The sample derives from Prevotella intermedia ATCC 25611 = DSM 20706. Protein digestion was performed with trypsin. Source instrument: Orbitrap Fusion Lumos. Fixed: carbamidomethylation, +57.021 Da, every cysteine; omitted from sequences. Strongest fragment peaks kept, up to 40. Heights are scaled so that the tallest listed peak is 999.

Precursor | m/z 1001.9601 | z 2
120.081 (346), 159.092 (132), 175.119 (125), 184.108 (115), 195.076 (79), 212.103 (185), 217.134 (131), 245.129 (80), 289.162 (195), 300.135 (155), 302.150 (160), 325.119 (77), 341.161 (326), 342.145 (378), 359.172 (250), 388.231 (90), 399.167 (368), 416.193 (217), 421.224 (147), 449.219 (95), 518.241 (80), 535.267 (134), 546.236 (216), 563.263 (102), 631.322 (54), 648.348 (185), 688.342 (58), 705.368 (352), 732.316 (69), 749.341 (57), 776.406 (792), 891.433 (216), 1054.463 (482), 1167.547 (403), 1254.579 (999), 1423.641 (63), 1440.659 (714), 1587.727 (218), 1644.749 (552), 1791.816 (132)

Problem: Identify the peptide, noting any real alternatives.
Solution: NPFGFWSIM(diox)DAGPYVNR
Confidence in the match: probable

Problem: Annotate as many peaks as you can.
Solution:
  120.081 Imm-F
  159.092 Imm-W
  175.119 y1
  184.108 a2
  195.076 b2-NH3
  212.103 b2
  217.134 PF-CO internal
  245.129 PF internal
  289.162 y2
  302.150 PFG internal
  341.161 b3-H2O
  342.145 b3-NH3
  359.172 b3
  388.231 y3
  399.167 b4-NH3
  416.193 b4
  449.219 PFGF internal
  535.267 a5
  546.236 b5-NH3
  563.263 b5
  631.322 y5-NH3
  648.348 y5
  688.342 y6-NH3
  705.368 y6
  732.316 b6-NH3
  749.341 b6
  776.406 y7
  891.433 y8
  1054.463 y9
  1167.547 y10
  1254.579 y11
  1423.641 y12-NH3
  1440.659 y12
  1587.727 y13
  1644.749 y14
  1791.816 y15

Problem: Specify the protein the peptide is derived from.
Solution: Peptidase M6 (CUB97_03000, A0A2M8M7Z6), residues 348 to 364 (not unique: other genes encoding it, 13).

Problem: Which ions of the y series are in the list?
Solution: y1, y2, y3, y5, y6, y7, y8, y9, y10, y11, y12, y13, y14 and y15.

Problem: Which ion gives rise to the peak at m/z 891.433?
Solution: m/z 891.433, ion y8, the last 8 residues (DAGPYVNR), charge 1+.

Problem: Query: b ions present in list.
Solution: b2, b3, b4, b5 and b6.